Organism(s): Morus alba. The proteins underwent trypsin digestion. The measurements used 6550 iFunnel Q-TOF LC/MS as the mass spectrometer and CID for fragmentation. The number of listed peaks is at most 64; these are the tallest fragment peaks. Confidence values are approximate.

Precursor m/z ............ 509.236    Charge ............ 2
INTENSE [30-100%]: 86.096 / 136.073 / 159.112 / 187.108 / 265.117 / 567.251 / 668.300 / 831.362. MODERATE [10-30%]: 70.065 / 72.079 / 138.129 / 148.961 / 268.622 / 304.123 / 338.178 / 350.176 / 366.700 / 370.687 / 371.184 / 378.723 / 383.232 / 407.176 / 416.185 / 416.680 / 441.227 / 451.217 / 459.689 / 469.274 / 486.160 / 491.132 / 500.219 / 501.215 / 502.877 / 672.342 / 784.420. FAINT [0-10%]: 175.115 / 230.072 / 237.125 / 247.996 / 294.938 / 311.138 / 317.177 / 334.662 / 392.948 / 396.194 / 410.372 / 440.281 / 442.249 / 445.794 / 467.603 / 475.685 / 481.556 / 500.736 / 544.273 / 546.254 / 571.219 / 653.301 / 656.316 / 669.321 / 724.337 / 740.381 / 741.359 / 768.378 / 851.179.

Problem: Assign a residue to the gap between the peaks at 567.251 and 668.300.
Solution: The gap is 101.049, which matches threonine (T), residue mass 101.048.

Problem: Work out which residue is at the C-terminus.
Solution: R (arginine).

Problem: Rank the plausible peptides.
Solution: SVYTGGDYR, fairly high

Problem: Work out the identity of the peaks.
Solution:
a2	159.112
b2	187.108
y7	831.362
internal YT	265.117
imm Y	136.073
y6	668.300
y5	567.251
y2	338.178
y7^2	416.185
b3	350.176
imm V	72.079
y7-18^2	407.176
b4	451.217
internal YT-28	237.125

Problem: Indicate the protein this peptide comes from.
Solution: Complex III subunit II (L484_005495, W9QJ01, Morus notabilis), residues 293 to 301.